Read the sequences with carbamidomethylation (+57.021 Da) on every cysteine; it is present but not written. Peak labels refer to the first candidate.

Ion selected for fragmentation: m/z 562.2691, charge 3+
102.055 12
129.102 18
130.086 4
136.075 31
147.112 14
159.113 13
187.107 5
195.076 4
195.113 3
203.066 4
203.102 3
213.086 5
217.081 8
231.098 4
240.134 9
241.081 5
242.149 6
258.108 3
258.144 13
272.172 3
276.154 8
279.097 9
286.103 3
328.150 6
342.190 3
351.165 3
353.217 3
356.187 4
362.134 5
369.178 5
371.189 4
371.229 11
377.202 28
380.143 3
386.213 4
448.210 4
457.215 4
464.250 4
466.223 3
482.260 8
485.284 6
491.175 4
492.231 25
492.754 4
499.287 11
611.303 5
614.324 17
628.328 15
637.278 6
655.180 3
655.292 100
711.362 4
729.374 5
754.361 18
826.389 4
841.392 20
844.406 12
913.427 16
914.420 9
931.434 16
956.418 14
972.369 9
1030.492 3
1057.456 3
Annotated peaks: 147.11 (y1); 276.15 (y2); 377.20 (y3); 492.23 (y4); 655.29 (y5); 328.15 (y5²⁺); 754.36 (y6); 841.39 (y7); 956.42 (y8); 258.14 (b2); 371.23 (b3); 499.29 (b4); 628.33 (b5); 729.37 (b6); 844.41 (b7); 931.43 (b8); 466.22 (b8²⁺); 129.10 (y1-H2O); 130.09 (y1-NH3); 637.28 (y5-H2O); 240.13 (b2-H2O); 353.22 (b3-H2O); 482.26 (b4-NH3); 611.30 (b5-NH3); 711.36 (b6-H2O); 356.19 (b6-H2O²⁺); 826.39 (b7-H2O); 913.43 (b8-H2O); 457.22 (b8-H2O²⁺); 159.11 (SV-CO internal); 187.11 (SV internal); 203.07 (DS internal); 203.10 (ET-CO internal); 213.09 (ET-H2O internal); 217.08 (TD internal); 231.10 (ET internal); 242.15 (LQ internal); 258.11 (QE internal); 279.10 (YD internal); 362.13 (YDT-H2O internal); 371.19 (ELQ internal); 380.14 (YDT internal); 102.06 (immonium E); 136.08 (immonium Y)
Hits: {"KELQETDSVYDTEK": "near certain"}
Elemental formula: C71H113N17O30; Share of listed intensity explained: 84%; Bonds covered: 12 of 13; From protein: RuBisCO large subunit-binding protein subunit alpha, chloroplastic (AXG93_509s1240, A0A176WBB0); Location: 414-427; Observed mass: 1683.785 Da; Stretches of unproven order: K1-E2
Probably mixed in: YTHPEDNDVEVNPR, 3+, precursor 562.26. Ions: 272.17 (y2); 386.21 (y3); 485.28 (y4); 614.32 (y5); 972.37 (b8)

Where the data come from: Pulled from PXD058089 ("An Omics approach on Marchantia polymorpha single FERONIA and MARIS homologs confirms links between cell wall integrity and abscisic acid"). The sample was obtained from Marchantia polymorpha. Sample details: run type: fraction series; material: thallus with rhizoids; pooled conditions: Tak-1, Tak-2, Mpfer-1, Mpmri-1; extract: strong cation exchange fractionation; fraction: SCX fraction 6. Digestion was done with trypsin. Run on Q Exactive Plus, fragmented with HCD.